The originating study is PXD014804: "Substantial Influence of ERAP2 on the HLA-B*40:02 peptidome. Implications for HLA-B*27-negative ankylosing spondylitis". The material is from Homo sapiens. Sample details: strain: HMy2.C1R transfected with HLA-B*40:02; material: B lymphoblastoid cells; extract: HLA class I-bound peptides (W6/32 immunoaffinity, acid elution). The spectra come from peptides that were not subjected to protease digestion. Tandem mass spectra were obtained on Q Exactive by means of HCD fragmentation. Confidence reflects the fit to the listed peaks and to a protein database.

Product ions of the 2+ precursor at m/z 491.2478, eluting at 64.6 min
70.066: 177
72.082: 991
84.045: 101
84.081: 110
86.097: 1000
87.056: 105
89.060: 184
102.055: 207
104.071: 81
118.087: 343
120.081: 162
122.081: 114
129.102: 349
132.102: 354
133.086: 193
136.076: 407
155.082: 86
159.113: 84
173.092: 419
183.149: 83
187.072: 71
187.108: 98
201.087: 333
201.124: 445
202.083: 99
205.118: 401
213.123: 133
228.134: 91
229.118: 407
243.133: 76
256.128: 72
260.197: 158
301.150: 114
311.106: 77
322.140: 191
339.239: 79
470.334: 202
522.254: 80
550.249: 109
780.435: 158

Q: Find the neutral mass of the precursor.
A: It comes to 980.481 Da, via (m/z − 1.00728) × 2.

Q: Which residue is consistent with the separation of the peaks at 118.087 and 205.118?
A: The difference is 87.031, which corresponds to serine (S), residue mass 87.032.

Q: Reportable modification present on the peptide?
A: None.

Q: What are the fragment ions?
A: Imm-V (72.082); Imm-E-H2O (84.045); Imm-L/I (86.097); Imm-N (87.056); Imm-E (102.055); y1 (118.087); Imm-Y (136.076); y2-H2O (187.108); a2 (201.124); internal NS (202.083); y2 (205.118); internal LN (228.134); b2 (229.118); y3-H2O (301.150); internal TGY (322.140); a5 (522.254); b5 (550.249)

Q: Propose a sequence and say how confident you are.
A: VETGYLNSV
Match confidence: firm
Runners-up: none

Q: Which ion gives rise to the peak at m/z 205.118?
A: At m/z 205.118 the ion is y2, which denotes the last 2 residues (SV), charge 1+.

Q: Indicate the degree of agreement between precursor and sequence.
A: The m/z calculates to 491.2480, so the error is -0.4 ppm.